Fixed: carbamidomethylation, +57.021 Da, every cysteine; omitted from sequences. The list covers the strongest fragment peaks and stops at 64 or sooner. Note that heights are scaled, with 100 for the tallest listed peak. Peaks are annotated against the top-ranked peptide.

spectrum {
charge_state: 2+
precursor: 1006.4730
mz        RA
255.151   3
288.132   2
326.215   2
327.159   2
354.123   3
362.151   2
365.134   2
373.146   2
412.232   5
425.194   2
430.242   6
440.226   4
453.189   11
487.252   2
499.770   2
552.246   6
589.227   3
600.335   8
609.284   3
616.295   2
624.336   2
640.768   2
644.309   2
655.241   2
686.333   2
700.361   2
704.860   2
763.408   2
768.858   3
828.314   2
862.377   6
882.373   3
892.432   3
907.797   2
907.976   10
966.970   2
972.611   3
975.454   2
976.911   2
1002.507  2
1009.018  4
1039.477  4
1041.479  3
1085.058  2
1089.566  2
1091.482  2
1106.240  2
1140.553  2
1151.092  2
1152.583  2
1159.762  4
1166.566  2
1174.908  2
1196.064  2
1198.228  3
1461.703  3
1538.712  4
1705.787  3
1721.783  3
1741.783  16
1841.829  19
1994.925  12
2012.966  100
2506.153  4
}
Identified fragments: 440.226 (b4-H2O) | 487.252 (y4) | 600.335 (y5) | 644.309 (b6) | 763.408 (y6) | 768.858 (y13-H2O^2) | 862.377 (y14-NH3^2) | 892.432 (y7) | 1039.477 (y8) | 1152.583 (y9) | 1841.829 (y15)
Plausible peptides:
1. GITWGEDTLM(ox)EYLENPK | 99%
Modifications: oxidation on M10
Chemical formula: C89H134N20O31S
Share of listed intensity explained: 17%
Cleavages seen: 8 of 16
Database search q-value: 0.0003
Taxon: Mus musculus
Neutral mass: 2010.931 Da
Residues the ladder does not order: G1-I2, T3-E6, D7-T8, E14-K17

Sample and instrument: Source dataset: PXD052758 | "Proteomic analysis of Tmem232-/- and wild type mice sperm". In terms of species, the sample is from Mus musculus. The sample: material: sperm from caudal epididymis; time: 8 weeks old; multiplexed genotypes: Tmem232 knockout and wild type. Proteins were cut into peptides with trypsin. Instrument used: timsTOF Pro. Charge deconvolution was applied to those fragments whose charge was readable.